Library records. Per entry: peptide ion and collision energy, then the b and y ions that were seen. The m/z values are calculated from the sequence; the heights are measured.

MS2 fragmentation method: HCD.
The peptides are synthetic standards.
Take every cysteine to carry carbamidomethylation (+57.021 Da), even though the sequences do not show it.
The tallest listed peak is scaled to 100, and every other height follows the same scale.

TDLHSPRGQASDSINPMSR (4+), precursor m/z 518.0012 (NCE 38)
```
175.119:46 (y1)
217.082:10 (b2)
245.626:25 (y4 2+)
262.151:21 (y2)
393.191:27 (y3)
467.225:16 (b4)
490.244:100 (y4)
496.749:12 (b9 2+)
532.268:5 (b10 2+)
554.257:11 (b5)
575.784:4 (b11 2+)
604.287:41 (y5)
633.297:37 (b12 2+)
676.813:20 (b13 2+)
1265.587:5 (b12)
```

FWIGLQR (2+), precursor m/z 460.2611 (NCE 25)
```
175.119:3 (y1)
293.687:1 (y5 2+)
303.178:2 (y2)
334.155:47 (b2)
386.727:3 (y6 2+)
416.262:3 (y3)
447.239:2 (b3)
473.283:49 (y4)
504.261:1 (b4)
586.367:100 (y5)
617.345:1 (b5)
772.446:10 (y6)
```

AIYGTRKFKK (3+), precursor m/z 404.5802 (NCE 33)
```
147.113:35 (y1)
185.128:14 (b2)
275.208:10 (y2)
404.264:6 (y6 2+)
422.276:3 (y3)
432.774:24 (y7 2+)
514.306:100 (y8 2+)
550.371:2 (y4)
570.848:11 (y9 2+)
706.472:2 (y5)
807.520:3 (y6)
864.541:17 (y7)
1027.605:4 (y8)
```